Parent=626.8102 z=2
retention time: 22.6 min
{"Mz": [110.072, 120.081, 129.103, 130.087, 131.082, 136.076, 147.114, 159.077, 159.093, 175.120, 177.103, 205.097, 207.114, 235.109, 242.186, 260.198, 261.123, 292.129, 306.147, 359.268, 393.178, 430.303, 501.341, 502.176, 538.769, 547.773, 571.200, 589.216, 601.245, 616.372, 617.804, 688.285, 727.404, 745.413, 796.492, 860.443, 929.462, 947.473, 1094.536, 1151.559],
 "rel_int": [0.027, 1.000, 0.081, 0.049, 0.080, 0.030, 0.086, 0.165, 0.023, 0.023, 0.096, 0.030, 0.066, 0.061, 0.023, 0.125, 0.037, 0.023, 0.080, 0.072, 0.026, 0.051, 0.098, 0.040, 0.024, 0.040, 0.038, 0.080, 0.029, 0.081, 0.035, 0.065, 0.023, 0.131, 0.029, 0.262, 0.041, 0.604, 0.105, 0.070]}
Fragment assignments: y1 +K = 147.114 | y2 +L = 260.198 | y3 +V = 359.268 | y4 +A = 430.303 | y5 +A = 501.341 | y6 +D = 616.372 | y7 +E = 745.413 | y8 +D = 860.443 | y9 +S = 947.473 | y10 +F = 1094.536 | y10^2+ = 547.773 | y11 +G = 1151.559 | b2 +TG = 159.077 | b3 +F = 306.147 | b4 +S = 393.178 | y1-H2O = 129.103 | y1-NH3 = 130.087 | y2-H2O = 242.186 | y7-H2O = 727.404 | y9-H2O = 929.462 | y10-H2O^2+ = 538.769 | a2 = 131.082 | parent-H2O^2+ = 617.804 | int GF-CO = 177.103 | int GF = 205.097 | int FS-CO = 207.114 | int FS = 235.109 | int GFS = 292.129 | imm(F) = 120.081
Candidate peptides:
1. TGFSDEDAAVLK - secure
Elemental formula: C54H85N13O21; Theoretical neutral mass: 1251.5983 Da; Intensity explained: 90%; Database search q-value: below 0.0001; Protein: Type I-C CRISPR-associated protein Cas7/Csd2 (cas7c, A0A4P6HPD2); Location: 201-212; Residues whose order the peaks leave open: none

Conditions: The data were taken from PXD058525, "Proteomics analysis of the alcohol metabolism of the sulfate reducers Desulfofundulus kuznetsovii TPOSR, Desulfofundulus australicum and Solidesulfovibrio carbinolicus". Experimental condition: material: cells; genotype: wild type; treatment: electron donor: ethanol; dose: 20 mM; medium: sulfate basal medium with cobalt and vitamin B12; time: mid-exponential phase. The peptides come from proteins digested with trypsin. Instrument: Orbitrap Exploris 480, HCD.